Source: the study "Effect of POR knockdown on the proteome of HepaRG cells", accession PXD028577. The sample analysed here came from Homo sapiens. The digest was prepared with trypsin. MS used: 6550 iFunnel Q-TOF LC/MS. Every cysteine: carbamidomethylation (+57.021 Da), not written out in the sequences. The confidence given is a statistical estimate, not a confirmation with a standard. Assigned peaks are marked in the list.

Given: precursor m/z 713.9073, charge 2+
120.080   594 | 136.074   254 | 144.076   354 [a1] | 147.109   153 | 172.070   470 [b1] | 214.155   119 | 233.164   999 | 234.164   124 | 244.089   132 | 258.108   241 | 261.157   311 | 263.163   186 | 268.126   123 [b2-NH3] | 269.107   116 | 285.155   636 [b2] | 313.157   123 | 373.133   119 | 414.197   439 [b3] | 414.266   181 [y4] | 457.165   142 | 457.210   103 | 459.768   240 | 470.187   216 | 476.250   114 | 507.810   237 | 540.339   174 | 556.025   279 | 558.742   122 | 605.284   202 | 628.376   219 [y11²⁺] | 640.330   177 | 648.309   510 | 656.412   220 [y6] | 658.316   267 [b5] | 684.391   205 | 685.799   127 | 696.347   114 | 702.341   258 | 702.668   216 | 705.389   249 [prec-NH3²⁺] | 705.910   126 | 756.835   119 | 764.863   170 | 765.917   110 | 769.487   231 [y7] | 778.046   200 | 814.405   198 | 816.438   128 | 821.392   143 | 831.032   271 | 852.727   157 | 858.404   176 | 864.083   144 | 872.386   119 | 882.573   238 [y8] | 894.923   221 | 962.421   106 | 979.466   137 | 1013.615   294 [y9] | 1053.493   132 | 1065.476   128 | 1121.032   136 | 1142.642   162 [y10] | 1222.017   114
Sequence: [Carbamyl]-QLEMILNKPGLK
ID confidence: good, 90%
PTMs: carbamylation on the N-terminus; Monoisotopic mass: 1425.8014 Da; Mass error: -0.9 ppm; Explained intensity: 29%; Backbone bonds with an ion: 7 of 11; Residues the ladder does not order: N7-K8, P9-K12